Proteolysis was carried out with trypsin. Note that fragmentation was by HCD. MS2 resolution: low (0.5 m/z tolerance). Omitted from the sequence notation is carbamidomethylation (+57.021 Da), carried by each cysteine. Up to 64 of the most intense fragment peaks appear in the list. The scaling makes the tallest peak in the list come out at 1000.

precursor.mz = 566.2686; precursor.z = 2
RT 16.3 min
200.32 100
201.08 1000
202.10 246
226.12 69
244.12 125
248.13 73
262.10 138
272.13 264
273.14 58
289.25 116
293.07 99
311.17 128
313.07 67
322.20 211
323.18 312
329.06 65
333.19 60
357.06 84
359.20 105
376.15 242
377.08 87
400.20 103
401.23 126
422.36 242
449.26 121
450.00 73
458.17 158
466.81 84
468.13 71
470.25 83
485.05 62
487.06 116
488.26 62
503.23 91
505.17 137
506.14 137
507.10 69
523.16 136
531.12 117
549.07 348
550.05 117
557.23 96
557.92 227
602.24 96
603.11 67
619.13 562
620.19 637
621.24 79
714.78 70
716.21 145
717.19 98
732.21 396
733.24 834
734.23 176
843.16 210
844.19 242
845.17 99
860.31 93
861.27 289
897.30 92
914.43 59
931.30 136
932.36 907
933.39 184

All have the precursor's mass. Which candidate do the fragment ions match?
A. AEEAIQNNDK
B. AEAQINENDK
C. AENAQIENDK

Answer: B, AEAQINENDK. Matched b and y fragment ions: 6 for A, 11 for B and 6 for C.

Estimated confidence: 99%
Ion assignments: 201.08: b2+, 619.13: y5+, 732.21: y6+, 272.13: b3+, 376.15: y3+, 262.10: y2+, 505.17: y4+, 931.30: y8+, 244.12: a3+ or y2-H2O+, 400.20: b4+, 602.24: y5-NH3+, 557.23: precursor-H2O++, 860.31: y7+, 377.08: y3+ isotope, 914.43: y8-NH3+